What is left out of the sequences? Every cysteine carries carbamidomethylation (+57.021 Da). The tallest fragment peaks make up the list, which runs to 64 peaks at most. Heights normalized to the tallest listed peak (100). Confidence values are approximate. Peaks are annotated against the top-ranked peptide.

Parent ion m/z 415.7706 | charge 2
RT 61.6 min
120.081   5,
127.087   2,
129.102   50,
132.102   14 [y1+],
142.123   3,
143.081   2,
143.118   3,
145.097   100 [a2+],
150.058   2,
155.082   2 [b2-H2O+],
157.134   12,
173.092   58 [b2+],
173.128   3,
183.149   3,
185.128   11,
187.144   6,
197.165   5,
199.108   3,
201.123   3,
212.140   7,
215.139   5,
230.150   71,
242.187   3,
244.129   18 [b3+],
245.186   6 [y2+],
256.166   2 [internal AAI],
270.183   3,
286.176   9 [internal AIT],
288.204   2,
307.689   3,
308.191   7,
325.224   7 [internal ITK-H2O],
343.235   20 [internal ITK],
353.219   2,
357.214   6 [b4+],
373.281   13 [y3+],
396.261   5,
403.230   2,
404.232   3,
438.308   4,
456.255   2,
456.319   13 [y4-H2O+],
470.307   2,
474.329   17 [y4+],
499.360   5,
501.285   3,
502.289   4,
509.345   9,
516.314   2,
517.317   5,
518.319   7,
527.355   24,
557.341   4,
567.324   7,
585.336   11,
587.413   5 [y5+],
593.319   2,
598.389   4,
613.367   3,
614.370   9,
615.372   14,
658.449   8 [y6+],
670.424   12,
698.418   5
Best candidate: TAAITKIL
Certainty: firm, 99%
Modified residues: none; Monoisotopic mass: 829.5273 Da; Mass error: -0.8 ppm; Share of listed intensity explained: 45%; Bonds covered: 6 of 7; From protein: Elongation factor Tu, mitochondrial (TUFM, P49411); Protein positions: 77-84; Taxon: Homo sapiens

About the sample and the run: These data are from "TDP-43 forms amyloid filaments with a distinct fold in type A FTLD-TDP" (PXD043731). Sampled organism(s): Homo sapiens. The protease here was chymotrypsin. Precursors were fragmented using HCD; instrument: Orbitrap Eclipse.